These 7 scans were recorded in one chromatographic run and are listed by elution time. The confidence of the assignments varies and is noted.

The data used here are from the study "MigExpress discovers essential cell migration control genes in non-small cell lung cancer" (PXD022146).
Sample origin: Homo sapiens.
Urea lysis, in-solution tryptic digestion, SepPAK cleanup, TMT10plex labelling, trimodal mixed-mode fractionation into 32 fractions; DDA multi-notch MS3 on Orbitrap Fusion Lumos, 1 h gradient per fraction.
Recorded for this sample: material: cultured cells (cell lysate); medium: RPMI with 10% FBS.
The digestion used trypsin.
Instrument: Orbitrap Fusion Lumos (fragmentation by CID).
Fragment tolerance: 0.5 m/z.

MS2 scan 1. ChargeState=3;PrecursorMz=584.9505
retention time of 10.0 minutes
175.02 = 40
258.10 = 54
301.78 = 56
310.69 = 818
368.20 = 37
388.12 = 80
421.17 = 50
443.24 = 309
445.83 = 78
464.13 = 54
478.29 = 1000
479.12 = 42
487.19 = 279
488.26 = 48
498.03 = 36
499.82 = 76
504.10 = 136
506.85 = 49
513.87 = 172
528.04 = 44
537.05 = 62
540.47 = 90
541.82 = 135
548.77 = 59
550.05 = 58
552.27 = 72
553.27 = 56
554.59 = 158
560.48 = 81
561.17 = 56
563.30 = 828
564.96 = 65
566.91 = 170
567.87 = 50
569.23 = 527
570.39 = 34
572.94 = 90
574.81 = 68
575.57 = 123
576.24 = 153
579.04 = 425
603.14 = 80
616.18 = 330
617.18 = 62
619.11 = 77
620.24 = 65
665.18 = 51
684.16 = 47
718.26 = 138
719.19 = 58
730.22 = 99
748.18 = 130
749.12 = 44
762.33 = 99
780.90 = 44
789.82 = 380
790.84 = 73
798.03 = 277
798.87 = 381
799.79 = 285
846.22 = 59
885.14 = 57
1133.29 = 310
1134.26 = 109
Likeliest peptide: [TMT6plex]-SAVENC[Carbamidomethyl]QDSW[Oxidation]RR [70%] or other [30%]
Ion assignments: y1 at 175.02, y4^2 at 310.69, y5^2 at 368.20, b2 at 388.12, b6^2 at 445.83, b3 at 487.19, b3 13C at 488.26, b8^2 at 566.91, y8^2 at 569.23, precursor-18^3 at 579.04, y4-17 at 603.14, b4 at 616.18, b4 13C at 617.18, y5-17 at 718.26, y5-17 13C at 719.19, b5 at 730.22, b11^2 at 789.82, b8 at 1133.29, b8 13C at 1134.26

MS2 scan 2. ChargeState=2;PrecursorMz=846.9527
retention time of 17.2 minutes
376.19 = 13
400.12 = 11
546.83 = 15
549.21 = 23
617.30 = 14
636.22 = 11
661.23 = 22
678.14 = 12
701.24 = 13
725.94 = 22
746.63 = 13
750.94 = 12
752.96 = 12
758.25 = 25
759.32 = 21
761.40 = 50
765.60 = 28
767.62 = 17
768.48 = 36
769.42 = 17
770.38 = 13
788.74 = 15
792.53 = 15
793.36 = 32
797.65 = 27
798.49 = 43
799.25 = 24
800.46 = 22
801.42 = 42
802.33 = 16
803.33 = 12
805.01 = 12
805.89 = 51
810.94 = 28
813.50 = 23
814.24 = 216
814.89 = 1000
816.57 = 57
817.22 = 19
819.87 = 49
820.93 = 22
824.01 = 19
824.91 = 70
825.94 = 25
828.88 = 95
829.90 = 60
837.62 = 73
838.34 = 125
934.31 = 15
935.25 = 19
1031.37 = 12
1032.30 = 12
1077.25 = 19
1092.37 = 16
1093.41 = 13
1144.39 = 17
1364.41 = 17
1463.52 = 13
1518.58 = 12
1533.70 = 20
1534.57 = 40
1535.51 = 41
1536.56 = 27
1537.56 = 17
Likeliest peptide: [TMT6plex]-TMAQHEELM[Oxidation]K[TMT6plex] picked at isotope +1 [40%] or other [60%]
Ion assignments: b4 at 661.23, y4 at 765.60, b5 at 798.49, precursor-18^2 at 837.62, precursor-17^2 at 838.34

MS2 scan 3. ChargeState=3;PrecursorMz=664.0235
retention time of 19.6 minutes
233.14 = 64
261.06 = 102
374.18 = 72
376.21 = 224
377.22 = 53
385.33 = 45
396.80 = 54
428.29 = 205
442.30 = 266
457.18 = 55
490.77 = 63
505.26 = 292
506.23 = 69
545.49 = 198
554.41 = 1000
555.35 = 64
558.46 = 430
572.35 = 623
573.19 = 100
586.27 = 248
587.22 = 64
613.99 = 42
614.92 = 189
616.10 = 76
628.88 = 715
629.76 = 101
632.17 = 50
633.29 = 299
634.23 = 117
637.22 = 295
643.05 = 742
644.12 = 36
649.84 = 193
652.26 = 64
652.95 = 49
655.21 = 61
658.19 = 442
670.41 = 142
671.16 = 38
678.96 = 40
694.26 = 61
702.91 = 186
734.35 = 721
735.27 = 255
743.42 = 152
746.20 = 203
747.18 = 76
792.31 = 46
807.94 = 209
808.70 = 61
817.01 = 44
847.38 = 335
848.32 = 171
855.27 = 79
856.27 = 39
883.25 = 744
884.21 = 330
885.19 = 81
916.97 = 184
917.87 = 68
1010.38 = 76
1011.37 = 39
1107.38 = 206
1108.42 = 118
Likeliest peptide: [TMT6plex]-QVEC[Carbamidomethyl]HPYLTQEK[TMT6plex] [99%]
Calculated monoisotopic mass: 1989.0395 Da
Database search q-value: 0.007
Termini: one end was not made by the enzyme
Ion assignments: y1 at 376.21, y1 13C at 377.22, b5^2 at 442.30, b2 at 457.18, b6^2 at 490.77, y2 at 505.26, y2 13C at 506.23, y7^2 at 554.41, b7^2 at 572.35, b3 at 586.27, b3 13C at 587.22, b8^2 at 628.88, y3 at 633.29, y3 13C at 634.23, precursor-18^3 at 658.19, b9-18^2 at 670.41, y9^2 at 702.91, y4 at 734.35, y4 13C at 735.27, b10^2 at 743.42, b4 at 746.20, b4 13C at 747.18, b11^2 or y11-18^2 at 807.94, y11^2 at 817.01, y5 at 847.38, y5 13C at 848.32, b5 at 883.25, b5 13C at 884.21, y6 at 1010.38, y6 13C at 1011.37

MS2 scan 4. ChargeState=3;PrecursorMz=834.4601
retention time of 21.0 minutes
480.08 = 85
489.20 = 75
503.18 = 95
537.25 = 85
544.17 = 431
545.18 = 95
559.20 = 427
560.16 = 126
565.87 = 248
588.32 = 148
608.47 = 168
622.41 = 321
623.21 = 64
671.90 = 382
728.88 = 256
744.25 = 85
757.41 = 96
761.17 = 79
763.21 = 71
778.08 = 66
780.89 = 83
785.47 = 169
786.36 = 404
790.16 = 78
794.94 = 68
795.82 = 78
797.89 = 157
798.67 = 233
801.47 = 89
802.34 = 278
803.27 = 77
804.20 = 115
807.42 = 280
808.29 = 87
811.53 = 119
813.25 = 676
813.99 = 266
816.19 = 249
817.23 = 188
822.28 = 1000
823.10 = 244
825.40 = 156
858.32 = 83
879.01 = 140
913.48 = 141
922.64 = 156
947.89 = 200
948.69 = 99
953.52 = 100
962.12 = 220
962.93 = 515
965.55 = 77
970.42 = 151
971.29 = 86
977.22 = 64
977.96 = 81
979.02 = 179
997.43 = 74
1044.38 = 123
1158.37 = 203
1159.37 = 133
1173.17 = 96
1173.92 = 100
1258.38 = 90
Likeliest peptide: [TMT6plex]-AK[TMT6plex]ATENGLVNGENSIPNGTR picked at isotope +1 [99%]
Calculated monoisotopic mass: 2499.3447 Da
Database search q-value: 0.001
Protein's organism: Homo sapiens
Ion assignments: y5 at 544.17, y5 13C at 545.18, b7^2 at 565.87, b8^2 at 622.41, b9^2 at 671.90, b10^2 at 728.88, y7 at 744.25, b11^2 at 757.41, b12-18^2 at 813.25, b12^2 at 822.28, y8 at 858.32, b13^2 at 879.01, b15^2 at 979.02, y10 at 1044.38, y11 at 1158.37, y11 13C at 1159.37

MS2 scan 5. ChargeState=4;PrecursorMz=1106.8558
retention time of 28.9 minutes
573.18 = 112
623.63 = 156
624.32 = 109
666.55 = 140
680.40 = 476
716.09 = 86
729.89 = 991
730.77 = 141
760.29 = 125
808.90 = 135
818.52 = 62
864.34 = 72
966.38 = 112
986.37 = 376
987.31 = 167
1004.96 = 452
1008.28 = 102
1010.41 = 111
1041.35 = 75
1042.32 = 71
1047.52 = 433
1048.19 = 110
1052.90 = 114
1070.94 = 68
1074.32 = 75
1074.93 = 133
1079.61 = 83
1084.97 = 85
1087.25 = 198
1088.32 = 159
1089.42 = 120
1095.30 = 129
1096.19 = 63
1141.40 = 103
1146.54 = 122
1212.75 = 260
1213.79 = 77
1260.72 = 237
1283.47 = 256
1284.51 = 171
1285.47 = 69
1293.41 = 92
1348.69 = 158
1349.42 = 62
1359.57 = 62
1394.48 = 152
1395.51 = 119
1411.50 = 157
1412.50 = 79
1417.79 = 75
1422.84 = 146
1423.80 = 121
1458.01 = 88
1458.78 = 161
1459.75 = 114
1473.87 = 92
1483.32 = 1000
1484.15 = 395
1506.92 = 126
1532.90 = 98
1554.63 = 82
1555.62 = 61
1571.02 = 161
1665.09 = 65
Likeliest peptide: [TMT6plex]-SSGK[TMT6plex]TPETLVPTAPK[TMT6plex]LEPSTSTDQPVTPEPTSQATR picked at isotope +1 [90%]
Calculated monoisotopic mass: 4422.3738 Da
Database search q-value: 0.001
Protein's organism: Homo sapiens
Ion assignments: b7^2 at 573.18, b8^2 at 623.63, b9^2 at 680.40, b10^2 at 729.89, y7 at 760.29, b4 at 818.52, y9 at 986.37, y9 13C at 987.31, b23^3 at 1004.96, b24^3 at 1047.52, y10 at 1087.25, y10 13C at 1088.32, b17^2 at 1212.75, y12 at 1283.47, y12 13C at 1284.51, y23^2 at 1348.69, b9 at 1359.57, y13-17 at 1394.48, y13-17 13C at 1395.51, y13 at 1411.50, y13 13C at 1412.50, b10 at 1458.78, b10 13C at 1459.75, y26^2 at 1483.32, b23^2 at 1506.92, y27^2 at 1532.90, b24^2 at 1571.02

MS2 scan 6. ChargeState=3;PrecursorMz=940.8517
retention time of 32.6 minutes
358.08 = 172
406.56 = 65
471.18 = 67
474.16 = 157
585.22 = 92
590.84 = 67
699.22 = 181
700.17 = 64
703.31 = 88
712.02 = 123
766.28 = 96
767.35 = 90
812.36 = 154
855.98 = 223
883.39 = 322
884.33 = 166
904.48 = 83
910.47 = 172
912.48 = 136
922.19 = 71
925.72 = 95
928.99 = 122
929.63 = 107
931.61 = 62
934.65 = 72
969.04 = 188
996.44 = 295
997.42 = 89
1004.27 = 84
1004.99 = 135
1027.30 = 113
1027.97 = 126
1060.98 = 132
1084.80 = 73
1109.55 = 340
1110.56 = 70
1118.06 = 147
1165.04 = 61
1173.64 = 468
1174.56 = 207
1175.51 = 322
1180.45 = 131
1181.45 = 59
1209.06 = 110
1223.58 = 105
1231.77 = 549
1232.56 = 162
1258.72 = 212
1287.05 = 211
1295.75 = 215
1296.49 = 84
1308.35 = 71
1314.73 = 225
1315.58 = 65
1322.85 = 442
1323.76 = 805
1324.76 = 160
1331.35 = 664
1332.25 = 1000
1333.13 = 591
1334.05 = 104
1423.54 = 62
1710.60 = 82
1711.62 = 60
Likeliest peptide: [TMT6plex]-QLNNLALLC[Carbamidomethyl]QNQGK[TMT6plex]YEAVER picked at isotope +1 [99%]
Calculated monoisotopic mass: 2818.5165 Da
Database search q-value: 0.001
Protein's organism: Homo sapiens
Ion assignments: b1 at 358.08, b5^2 at 406.56, b2 at 471.18, y4 at 474.16, b3 at 585.22, y8^2 at 590.84, b4 or b10^2 at 699.22, y10^2 at 712.02, y6 at 766.28, b5 at 812.36, y12^2 at 855.98, b6 at 883.39, b6 13C at 884.33, y13^2 at 912.48, precursor-18^3 at 934.65, y14^2 at 969.04, b7 at 996.44, b7 13C at 997.42, y15^2 at 1004.99, b14^2 at 1027.97, y16^2 at 1060.98, b8 at 1109.55, b8 13C at 1110.56, y17^2 at 1118.06, b16^2 at 1173.64, y18^2 at 1175.51, y8 at 1180.45, y8 13C at 1181.45, b17^2 at 1209.06, y19^2 at 1231.77, b18^2 at 1258.72, b19^2 at 1322.85, y12 at 1710.60, y12 13C at 1711.62

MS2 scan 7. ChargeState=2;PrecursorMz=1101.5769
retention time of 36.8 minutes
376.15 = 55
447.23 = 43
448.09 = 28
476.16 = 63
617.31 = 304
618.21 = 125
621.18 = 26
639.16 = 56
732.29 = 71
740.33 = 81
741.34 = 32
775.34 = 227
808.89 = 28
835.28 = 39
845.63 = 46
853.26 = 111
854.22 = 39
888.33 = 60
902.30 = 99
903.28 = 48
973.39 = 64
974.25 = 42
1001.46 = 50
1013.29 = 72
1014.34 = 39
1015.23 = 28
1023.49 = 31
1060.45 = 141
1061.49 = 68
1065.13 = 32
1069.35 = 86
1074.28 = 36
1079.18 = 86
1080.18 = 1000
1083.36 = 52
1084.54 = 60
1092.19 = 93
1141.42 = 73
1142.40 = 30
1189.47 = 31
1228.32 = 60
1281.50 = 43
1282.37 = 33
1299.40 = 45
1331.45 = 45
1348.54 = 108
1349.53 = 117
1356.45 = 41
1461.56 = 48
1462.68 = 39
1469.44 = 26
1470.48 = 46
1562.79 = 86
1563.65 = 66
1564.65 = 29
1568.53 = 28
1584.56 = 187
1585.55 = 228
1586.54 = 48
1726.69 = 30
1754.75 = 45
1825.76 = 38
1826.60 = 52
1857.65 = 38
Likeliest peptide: [TMT6plex]-DMYTIC[Carbamidomethyl]QSAGLDGLAK[TMT6plex] picked at isotope +1 [99%]
Calculated monoisotopic mass: 2200.1274 Da
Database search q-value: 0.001
Protein's organism: Homo sapiens
Ion assignments: y1 at 376.15, y2 at 447.23, b2 at 476.16, y4 at 617.31, y4 13C at 618.21, b3-18 at 621.18, b3 at 639.16, y5 at 732.29, b4 at 740.33, b4 13C at 741.34, b5-18 at 835.28, b5 at 853.26, b5 13C at 854.22, y7 at 902.30, y7 13C at 903.28, y8 at 973.39, y8 13C at 974.25, b6 at 1013.29, b6 13C at 1014.34, y9 at 1060.45, y9 13C at 1061.49, precursor-18^2 at 1092.19, b7 at 1141.42, b7 13C at 1142.40, b8 at 1228.32, b9-18 at 1281.50, b9 at 1299.40, y11-17 at 1331.45, y11 at 1348.54, b10 at 1356.45, y12 at 1461.56, y12 13C at 1462.68, b11 at 1469.44, y13 at 1562.79, y13 13C at 1563.65, b12 at 1584.56, b12 13C at 1585.55, a14 at 1726.69, b14 at 1754.75, b15 at 1825.76, b15 13C at 1826.60